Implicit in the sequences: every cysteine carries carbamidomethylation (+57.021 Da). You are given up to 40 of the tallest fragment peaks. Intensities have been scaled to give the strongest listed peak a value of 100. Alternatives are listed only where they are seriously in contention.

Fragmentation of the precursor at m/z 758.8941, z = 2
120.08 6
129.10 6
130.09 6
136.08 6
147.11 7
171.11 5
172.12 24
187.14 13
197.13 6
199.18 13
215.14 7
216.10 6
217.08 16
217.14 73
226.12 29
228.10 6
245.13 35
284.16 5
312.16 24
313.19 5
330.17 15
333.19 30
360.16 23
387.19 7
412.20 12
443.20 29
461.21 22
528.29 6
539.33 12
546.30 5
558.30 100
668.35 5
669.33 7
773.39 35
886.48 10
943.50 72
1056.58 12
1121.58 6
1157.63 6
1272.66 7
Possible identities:
1) MLDTIGISQPQWK - almost certain
PTMs: none; Molecular formula: C68H109N17O20S; Monoisotopic mass: 1515.7755 Da; Bonds covered: 9 of 12; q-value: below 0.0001; Protein match: Multifunctional protein CAD (cad, A0A8C4HKD8); Protein positions: 1064-1076; Taxon: Dicentrarchus labrax; Order taken from the database: M1-L2, S8-Q9, P10-Q11
Explained peaks: y1 147.11; y2 333.19; y4 558.30; y6 773.39; y7 886.48; y8 943.50; y9 1056.58; y10 1157.63; y11 1272.66; b2 245.13; b3 360.16; b4 461.21; y1-H2O 129.10; y1-NH3 130.09; y5-NH3 669.33; b4-H2O 443.20; a2 217.14; internal-IG 171.11; internal-TI-CO 187.14; internal-TI-H2O 197.13; internal-TI 215.14; internal-SQ 216.10; internal-DT 217.08; internal-QP 226.12; internal-LDT-H2O 312.16; internal-LDT 330.17; internal-DTIG 387.19; internal-PQW 412.20

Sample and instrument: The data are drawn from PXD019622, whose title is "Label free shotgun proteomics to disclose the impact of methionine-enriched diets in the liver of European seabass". The sample was taken from Dicentrarchus labrax. Experimental condition: material: liver; time: 85 days of feeding. Digestion: trypsin. These spectra were measured on Q Exactive.